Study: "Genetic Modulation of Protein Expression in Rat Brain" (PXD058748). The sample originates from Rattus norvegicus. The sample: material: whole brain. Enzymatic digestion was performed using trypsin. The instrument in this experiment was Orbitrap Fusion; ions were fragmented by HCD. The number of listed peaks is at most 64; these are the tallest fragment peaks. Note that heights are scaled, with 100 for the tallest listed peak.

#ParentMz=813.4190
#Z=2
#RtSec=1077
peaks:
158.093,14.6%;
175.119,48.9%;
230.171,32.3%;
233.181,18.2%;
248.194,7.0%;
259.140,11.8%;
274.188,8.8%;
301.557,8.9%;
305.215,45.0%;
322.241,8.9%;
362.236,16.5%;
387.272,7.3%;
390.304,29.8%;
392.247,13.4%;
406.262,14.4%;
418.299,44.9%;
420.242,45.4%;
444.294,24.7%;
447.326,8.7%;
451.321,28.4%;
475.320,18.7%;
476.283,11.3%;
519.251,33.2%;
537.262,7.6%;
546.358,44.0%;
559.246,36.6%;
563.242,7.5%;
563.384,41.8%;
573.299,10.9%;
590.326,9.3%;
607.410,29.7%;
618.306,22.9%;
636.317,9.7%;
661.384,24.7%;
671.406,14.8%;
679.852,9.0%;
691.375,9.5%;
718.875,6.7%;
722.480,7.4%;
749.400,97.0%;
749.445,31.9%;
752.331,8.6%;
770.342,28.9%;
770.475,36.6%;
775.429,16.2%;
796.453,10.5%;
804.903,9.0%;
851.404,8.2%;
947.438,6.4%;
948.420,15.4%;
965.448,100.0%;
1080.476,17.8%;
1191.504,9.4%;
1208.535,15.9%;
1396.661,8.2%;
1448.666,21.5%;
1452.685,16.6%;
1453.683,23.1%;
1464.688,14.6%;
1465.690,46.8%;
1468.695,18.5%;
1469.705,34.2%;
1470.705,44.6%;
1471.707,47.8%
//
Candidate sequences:
1. (tmtpro)-LQDNC(cam)TNSITR: firm
Modifications: a TMTpro tag on the N-terminus and carbamidomethylation on C5
Chemical formula: C59[13C]7H113N19[15N]2O24S
Calculated mass: 1624.8164 Da
Mass error: +4.4 ppm
Explained intensity: 34%
Bonds covered: 8 of 10
Marked peaks: 158.093 [y1-NH3], 175.119 [y1], 259.140 [y2-NH3], 305.215 [intact tag], 390.304 [a1], 418.299 [b1], 476.283 [y4], 546.358 [b2], 573.299 [y5-NH3], 590.326 [y5], 661.384 [b3], 691.375 [y6], 775.429 [b4], 804.903 [parent-NH3²⁺], 851.404 [y7], 947.438 [y8-H2O], 948.420 [y8-NH3], 965.448 [y8], 1080.476 [y9], 1191.504 [y10-NH3], 1208.535 [y10]